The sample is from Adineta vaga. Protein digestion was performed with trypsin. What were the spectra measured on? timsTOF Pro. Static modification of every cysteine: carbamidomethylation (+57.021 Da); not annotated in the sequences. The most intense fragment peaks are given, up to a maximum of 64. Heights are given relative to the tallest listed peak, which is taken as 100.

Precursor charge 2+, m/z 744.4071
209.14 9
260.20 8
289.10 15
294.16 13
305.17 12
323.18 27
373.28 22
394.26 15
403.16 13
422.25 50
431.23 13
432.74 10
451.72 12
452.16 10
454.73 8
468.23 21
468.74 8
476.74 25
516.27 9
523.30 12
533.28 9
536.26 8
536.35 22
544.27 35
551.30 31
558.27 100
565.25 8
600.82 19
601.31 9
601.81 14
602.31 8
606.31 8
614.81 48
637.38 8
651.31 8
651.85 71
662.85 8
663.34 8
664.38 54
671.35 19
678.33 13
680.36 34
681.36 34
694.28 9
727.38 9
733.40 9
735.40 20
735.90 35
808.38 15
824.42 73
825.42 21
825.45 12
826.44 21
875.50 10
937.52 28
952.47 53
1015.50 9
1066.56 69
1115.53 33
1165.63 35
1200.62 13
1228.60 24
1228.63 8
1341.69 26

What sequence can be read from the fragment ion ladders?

The precursor has m/z 744.4071 and charge 2+, which gives a neutral mass of 1486.800 Da.

Stepping through the y ions from the C-terminus, beginning from water plus a proton (19.018):
y2 260.20: +241.18 = tentatively K + L/I, order unknown
y3 373.28: +113.08 = L/I
y4 536.35: +163.07 = Y
y ion 937.52: +401.17 = a gap that this step does not resolve
y ion 1066.56: +129.04 = E
y ion 1165.63: +99.07 = V
Last y ion to MH+: 322.18 = a gap that this step does not resolve

For the b series, read from the N-terminus and start from a proton (1.007):
b ion 323.18: +322.17 = a gap that this step does not resolve
b ion 422.25: +99.07 = V
b ion 551.30: +129.05 = E
b ion 664.38: +113.08 = L/I
b ion 824.42: +160.04 = C(+57.02)
b ion 952.47: +128.05 = Q
b ion 1115.53: +163.06 = Y
b ion 1228.60: +113.07 = L/I
b ion 1341.69: +113.09 = L/I
Step from the last b ion to MH+ less water: 128.11 = K

Sequence with mass gaps: {322.17}VELCQYLLK. L stands for leucine or isoleucine, which have the same mass.

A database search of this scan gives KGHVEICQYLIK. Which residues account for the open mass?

322.17: KGH, 322.175 by calculation
Whole peptide: calculated 1486.797 Da, measured 1486.800.

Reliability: 99%
Peak identities: y2 260.20, y3 373.28, y4 536.35, y7 937.52, y8 1066.56, y9 1165.63, y10++ 651.85, y11++ 680.36, b3 323.18, b4 422.25, b5 551.30, b6 664.38, b7 824.42, b8 952.47, b8++ 476.74, b9 1115.53, b9++ 558.27, b10 1228.60, b10++ 614.81, b11 1341.69, b11++ 671.35, b3-H2O 305.17, b5-H2O 533.28, b8-NH3++ 468.23, b11-NH3++ 662.85, a4 394.26, a5 523.30, a10 1200.62, precursor-H2O++ 735.40, precursor-NH3++ 735.90, internal CQ 289.10, internal GHV 294.16, internal EIC 403.16, internal CQY 452.16, internal ICQY 565.25